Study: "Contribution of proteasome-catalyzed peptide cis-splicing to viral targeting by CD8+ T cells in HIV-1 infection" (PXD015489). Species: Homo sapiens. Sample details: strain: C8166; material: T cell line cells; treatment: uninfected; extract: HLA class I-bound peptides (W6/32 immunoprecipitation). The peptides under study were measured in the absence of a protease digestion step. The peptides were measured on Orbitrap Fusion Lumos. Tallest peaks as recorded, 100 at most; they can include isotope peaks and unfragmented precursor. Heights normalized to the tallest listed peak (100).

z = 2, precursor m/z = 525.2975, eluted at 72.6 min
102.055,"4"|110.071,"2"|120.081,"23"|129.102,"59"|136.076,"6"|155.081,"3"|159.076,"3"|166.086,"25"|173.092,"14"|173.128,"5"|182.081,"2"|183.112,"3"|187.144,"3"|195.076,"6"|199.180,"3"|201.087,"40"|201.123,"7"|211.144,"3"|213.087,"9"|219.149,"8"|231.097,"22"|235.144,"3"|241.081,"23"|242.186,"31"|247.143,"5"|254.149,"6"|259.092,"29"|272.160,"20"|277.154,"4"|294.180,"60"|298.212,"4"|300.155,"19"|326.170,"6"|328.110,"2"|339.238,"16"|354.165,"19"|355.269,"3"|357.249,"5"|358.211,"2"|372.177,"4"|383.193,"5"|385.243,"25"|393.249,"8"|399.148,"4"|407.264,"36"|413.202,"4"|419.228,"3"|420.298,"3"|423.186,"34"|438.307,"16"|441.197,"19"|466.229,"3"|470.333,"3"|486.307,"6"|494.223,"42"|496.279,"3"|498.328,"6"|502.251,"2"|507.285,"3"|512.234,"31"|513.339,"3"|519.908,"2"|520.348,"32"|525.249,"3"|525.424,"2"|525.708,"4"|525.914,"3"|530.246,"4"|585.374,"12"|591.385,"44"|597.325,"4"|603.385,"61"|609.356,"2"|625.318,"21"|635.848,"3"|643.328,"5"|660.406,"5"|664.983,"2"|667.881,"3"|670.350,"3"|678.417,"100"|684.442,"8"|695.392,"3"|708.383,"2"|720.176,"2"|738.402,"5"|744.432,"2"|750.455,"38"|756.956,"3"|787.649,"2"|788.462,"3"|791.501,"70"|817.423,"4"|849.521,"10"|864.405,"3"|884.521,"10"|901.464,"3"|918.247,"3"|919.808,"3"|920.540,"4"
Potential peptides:
* EELSAILKF: 0.99
Theoretical neutral mass: 1048.5805 Da
Matched intensity: 55%
Bonds covered: 8 of 8
Explained peaks:
102.055 a1
120.081 immonium F
159.076 internal-SA
166.086 y1
173.128 internal-LS-CO
183.112 internal-LS-H2O
201.123 internal-LS
231.097 a2
241.081 b2-H2O
242.186 internal-LK
254.149 internal-LSA-H2O
259.092 b2
272.160 internal-LSA
277.154 y2-NH3
294.180 y2
298.212 internal-AIL
354.165 b3-H2O
355.269 internal-ILK
372.177 b3
385.243 internal-LSAI
407.264 y3
441.197 b4-H2O
502.251 a5
512.234 b5-H2O
520.348 y4
530.246 b5
591.385 y5
625.318 b6-H2O
643.328 b6
660.406 y6-H2O
678.417 y6
738.402 b7-H2O
791.501 y7
920.540 y8
Likely co-fragmented peptide: AEVFPLKVF, 2+, precursor 525.31. Ions: b2 201.087, b3 300.155, y3 393.249, y5 603.385, y6 750.455, y7 849.521, b8 884.521